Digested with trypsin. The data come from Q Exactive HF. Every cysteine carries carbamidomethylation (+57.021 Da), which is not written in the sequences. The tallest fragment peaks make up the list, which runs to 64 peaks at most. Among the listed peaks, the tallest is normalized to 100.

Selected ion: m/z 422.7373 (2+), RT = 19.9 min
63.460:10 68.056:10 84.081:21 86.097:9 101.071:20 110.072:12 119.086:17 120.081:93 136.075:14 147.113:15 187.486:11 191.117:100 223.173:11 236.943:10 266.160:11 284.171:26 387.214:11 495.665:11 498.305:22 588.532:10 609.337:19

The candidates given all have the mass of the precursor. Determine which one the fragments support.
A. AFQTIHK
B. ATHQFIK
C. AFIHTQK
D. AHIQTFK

Choose A, AFQTIHK. b and y ions matched: 4 for A, 2 for B, 2 for C and 2 for D.

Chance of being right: 0.99
Ion assignments: 147.113 y1, 284.171 y2, 498.305 y4, 387.214 y6²⁺, 266.160 y2-H2O, 609.337 y5-NH3, 191.117 a2, 84.081 K-NH3 immonium, 86.097 L/I immonium, 101.071 Q immonium, 110.072 H immonium, 120.081 F immonium